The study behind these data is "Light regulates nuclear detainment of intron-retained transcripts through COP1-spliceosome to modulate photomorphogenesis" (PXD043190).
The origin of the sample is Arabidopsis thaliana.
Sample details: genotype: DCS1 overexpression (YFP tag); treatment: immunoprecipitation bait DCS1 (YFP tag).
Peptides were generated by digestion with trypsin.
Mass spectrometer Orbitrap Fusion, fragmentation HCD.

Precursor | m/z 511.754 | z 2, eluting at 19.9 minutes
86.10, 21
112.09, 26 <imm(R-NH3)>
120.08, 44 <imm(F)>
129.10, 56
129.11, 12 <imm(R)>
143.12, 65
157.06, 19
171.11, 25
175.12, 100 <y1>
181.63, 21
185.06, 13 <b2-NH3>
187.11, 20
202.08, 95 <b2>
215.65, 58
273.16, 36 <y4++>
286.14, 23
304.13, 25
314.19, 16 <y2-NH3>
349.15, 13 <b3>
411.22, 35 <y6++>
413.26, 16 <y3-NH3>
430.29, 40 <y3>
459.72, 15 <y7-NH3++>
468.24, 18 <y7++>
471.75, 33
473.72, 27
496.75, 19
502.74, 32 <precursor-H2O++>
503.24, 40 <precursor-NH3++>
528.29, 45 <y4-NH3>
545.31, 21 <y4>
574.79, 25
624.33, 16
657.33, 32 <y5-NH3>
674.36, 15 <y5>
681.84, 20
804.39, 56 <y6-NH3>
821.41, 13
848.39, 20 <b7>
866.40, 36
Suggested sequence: SNFEDVRR 99%
Theoretical neutral mass: 1021.4941 Da; Explained intensity: 59%; Bonds covered: 6 of 7; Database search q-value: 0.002; Observed mass: 1021.493 Da